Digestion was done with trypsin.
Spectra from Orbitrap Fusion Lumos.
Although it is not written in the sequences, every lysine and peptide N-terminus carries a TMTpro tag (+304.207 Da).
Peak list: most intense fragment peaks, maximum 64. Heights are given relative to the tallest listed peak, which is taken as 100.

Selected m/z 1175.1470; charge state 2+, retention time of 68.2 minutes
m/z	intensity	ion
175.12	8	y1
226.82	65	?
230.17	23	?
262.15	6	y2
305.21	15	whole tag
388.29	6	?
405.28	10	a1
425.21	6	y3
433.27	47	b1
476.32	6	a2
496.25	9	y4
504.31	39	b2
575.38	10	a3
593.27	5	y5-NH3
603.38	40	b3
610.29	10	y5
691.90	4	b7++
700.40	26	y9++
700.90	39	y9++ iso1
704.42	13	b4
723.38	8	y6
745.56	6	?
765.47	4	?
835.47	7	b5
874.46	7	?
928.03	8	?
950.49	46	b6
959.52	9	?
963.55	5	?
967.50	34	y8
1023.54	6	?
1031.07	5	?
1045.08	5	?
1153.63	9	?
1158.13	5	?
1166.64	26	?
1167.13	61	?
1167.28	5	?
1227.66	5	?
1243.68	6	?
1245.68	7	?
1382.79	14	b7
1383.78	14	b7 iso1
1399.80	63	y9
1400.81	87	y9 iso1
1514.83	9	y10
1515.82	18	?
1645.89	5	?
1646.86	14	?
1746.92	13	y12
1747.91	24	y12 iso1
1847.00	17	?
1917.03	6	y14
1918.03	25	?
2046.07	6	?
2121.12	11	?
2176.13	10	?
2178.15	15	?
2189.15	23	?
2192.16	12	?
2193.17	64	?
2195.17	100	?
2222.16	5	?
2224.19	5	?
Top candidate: QAVTMDKPFLNAYSR - 0.99
Molecular formula: C93[13C]14H171N23[15N]4O29S
Bond coverage: 13 of 14
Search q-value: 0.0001
Observed mass: 2348.279 Da